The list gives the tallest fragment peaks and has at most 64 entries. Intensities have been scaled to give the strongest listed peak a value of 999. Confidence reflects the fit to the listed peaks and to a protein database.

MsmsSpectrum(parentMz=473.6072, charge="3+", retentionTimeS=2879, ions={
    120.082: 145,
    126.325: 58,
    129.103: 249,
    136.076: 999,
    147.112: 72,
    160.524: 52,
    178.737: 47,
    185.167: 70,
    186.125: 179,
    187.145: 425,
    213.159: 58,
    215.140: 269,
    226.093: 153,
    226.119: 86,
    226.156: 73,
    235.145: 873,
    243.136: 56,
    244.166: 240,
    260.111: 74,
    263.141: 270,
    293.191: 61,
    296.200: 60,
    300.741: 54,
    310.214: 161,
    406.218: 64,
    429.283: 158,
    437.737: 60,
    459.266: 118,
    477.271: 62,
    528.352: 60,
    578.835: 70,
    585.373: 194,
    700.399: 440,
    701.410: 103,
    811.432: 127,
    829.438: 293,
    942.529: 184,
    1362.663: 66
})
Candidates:
#1 YVLTIEN[Deamidated]GVGKPK 90%
Molecular formula: C65H107N15O20 | Mass error: +12.7 ppm | Bond coverage: 9 of 12 | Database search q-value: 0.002 | Taxon: Pogona vitticeps | Neutral mass: 1417.800 Da
Identified fragments:
y1-H2O: 129.103
immonium Y: 136.076
y1: 147.112
int(VL-CO): 185.167
int(GK): 186.125
int(LT-CO): 187.145
int(VL): 213.159
int(LT): 215.140
y2-H2O: 226.156
a2: 235.145
int(IE): 243.136
y2: 244.166
b2: 263.141
y6²⁺: 293.191
y8-H2O²⁺: 406.218
y4: 429.283
b4-H2O: 459.266
b4: 477.271
y5: 528.352
y11²⁺: 578.835
y6: 585.373
y7: 700.399
y8-H2O: 811.432
y8: 829.438
y9: 942.529

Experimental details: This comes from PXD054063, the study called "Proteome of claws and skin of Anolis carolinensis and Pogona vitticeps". The study covers Anolis carolinensis and Pogona vitticeps. Recorded for this sample: material: back skin. The enzyme used for digestion was trypsin. These are HCD spectra acquired on Orbitrap Exploris 480.